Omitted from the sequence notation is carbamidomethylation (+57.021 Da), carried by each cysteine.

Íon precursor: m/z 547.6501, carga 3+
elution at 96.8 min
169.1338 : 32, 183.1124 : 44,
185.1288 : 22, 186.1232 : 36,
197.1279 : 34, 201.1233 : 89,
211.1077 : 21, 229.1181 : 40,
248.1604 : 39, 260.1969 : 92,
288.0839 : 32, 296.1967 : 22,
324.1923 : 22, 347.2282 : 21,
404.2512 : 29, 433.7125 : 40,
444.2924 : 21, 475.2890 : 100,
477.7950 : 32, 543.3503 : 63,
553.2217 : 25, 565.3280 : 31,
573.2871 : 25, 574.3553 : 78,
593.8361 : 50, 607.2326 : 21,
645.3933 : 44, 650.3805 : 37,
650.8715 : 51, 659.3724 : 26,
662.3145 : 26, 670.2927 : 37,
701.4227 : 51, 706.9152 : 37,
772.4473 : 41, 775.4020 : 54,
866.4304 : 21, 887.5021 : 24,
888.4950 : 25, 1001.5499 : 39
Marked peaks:
* 248.1604 = y2 +TK
* 347.2282 = y3 +V
* 543.3503 = y5 +PV
* 701.4227 = y7 +GT
* 887.5021 = y8 +W
* 1001.5499 = y9 +N
* 565.3280 = y10^2 +K
* 593.8361 = y11^2 +G
* 650.3805 = y12^2 +L
* 706.9152 = y13^2 +I
* 229.1181 = b2 +EV
* 211.1077 = b2-H2O
* 324.1923 = b3-H2O
* 201.1233 = a2
* 296.1967 = internal-PVV
Call: EVILGKNWGTPVVTK (prob. 0.99)
Mods: none | Chemical formula: C76H125N19O21 | Calculated mass: 1639.9297 Da | Precursor error: -0.8 ppm | Bonds covered: 10 of 14 | Source protein: Chaperonin GroEL (groEL, O67943) | Protein positions: 37-51 | Species: Aquifex aeolicus | Observed mass: 1639.928 Da | Order not fixed by the main ion series: E1-V2, G9-T10, P11-V12, T14-K15

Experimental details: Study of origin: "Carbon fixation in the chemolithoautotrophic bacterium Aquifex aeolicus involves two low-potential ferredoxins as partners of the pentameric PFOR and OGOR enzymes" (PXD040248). The specimen is from Aquifex aeolicus. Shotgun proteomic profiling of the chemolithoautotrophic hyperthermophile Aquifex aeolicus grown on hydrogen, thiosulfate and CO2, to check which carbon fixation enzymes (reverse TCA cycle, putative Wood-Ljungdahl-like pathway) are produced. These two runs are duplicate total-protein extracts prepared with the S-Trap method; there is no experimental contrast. The sample: strain: VF5; material: cells; medium: SME mineral medium with H2/CO2 and thiosulfate; time: late exponential phase; extract: soluble fraction. Protease used: trypsin. Acquisition: HCD on Q Exactive.